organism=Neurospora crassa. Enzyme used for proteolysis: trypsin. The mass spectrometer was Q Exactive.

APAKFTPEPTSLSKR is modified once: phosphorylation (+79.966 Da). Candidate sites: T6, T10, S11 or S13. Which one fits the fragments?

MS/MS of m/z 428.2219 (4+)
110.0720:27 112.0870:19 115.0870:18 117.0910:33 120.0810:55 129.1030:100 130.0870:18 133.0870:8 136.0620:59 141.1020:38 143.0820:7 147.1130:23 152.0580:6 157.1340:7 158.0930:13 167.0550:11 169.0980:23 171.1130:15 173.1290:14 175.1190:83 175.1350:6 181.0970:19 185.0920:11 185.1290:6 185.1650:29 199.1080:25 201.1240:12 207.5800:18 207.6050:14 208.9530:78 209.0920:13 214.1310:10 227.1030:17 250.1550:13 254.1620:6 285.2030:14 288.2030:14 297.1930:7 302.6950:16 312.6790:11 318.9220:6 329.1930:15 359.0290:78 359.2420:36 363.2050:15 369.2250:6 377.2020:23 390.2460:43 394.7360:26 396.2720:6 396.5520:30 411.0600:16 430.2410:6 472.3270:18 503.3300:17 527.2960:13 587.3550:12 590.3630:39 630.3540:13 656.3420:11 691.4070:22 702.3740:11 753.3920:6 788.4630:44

Putting the modification on T6 matches y7^2 at 394.7360, y6 at 691.4070 and y7 at 788.4630; putting it on T10 does not. The signal assigned to y7^2 at 394.7360, y5 at 590.3630 and y7 at 788.4630 is compatible with T6 and not with S11. The evidence from y3 at 390.2460, y5 at 590.3630 and y7 at 788.4630 fits T6 and not S13. The location is T6: APAKFT[+79.9663]PEPTSLSKR.

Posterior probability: 99%
Fragment ions: 175.1190 is y1, 120.0810 is imm. F, 788.4630 is y7, 390.2460 is y3, 590.3630 is y5, 141.1020 is a2, 394.7360 is y7^2, 169.0980 is b2, 691.4070 is y6, 112.0870 is imm. R-17, 503.3300 is y4, 285.2030 is y2-18, 158.0930 is y1-17, 297.1930 is PAK internal